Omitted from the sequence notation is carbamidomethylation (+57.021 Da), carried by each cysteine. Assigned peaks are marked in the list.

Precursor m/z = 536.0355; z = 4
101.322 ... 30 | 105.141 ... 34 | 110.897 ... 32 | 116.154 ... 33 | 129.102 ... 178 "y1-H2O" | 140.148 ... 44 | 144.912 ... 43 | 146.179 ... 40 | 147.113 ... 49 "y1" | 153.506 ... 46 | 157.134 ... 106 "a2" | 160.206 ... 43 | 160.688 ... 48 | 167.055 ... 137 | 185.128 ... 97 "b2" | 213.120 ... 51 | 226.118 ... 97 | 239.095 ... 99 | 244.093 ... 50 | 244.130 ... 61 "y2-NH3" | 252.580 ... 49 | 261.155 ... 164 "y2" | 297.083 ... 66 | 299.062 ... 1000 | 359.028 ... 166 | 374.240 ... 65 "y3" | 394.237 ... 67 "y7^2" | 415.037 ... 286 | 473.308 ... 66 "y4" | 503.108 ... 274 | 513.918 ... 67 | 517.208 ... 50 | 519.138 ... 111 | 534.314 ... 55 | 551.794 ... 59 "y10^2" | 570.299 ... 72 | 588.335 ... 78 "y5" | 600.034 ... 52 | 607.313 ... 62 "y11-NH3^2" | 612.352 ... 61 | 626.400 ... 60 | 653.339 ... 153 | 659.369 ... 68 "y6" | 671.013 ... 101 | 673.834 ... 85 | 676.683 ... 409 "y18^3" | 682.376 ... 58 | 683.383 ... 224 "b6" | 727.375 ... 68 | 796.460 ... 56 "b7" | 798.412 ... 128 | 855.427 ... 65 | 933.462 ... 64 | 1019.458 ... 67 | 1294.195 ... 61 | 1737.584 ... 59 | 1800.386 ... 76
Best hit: IALRNDLDQAEDKADVLNK (secure)
Modifications: none | Matched intensity: 30% | Cleavages seen: 12 of 18 | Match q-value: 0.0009 | Stretches of unproven order: L3-D6, D8-Q9, A10-D12

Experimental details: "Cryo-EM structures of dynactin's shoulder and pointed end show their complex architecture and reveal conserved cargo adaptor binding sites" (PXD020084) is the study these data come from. The specimen is from Homo sapiens. Sample conditions: run type: fraction series; material: purified dynactin complex from brain; treatment: BS3 crosslinking; dose: 1.5 mM BS3; time: 2 hours crosslinking at 4 °C; extract: strong cation exchange crosslink enrichment; fraction: SCX fractions 20-21. Protein digestion was performed with trypsin. Note that the instrument was Orbitrap Fusion Lumos.